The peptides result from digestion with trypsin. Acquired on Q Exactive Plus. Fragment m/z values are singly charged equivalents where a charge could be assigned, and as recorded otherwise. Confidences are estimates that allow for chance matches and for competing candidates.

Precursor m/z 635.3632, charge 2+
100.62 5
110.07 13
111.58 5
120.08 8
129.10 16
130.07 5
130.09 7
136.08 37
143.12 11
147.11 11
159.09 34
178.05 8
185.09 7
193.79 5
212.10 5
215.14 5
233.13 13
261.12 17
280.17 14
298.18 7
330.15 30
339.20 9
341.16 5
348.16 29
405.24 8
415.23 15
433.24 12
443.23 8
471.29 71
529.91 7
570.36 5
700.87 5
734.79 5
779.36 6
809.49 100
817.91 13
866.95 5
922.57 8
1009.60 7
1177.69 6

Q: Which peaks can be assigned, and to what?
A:
y1+ 147.11
y4+ 471.29
y5+ 570.36
y8+ 809.49
y8++ 405.24
y9+ 922.57
y10+ 1009.60
b2+ 261.12
b3+ 348.16
y1-H2O+ 129.10
y1-NH3+ 130.09
b3-H2O+ 330.15
b4-H2O+ 443.23
a2+ 233.13
internal-PS 185.09
internal-PN 212.10
internal-PAAV 339.20
Y immonium 136.08

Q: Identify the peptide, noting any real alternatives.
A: YPSIPAAVPNLK
Confidence in the match: 0.99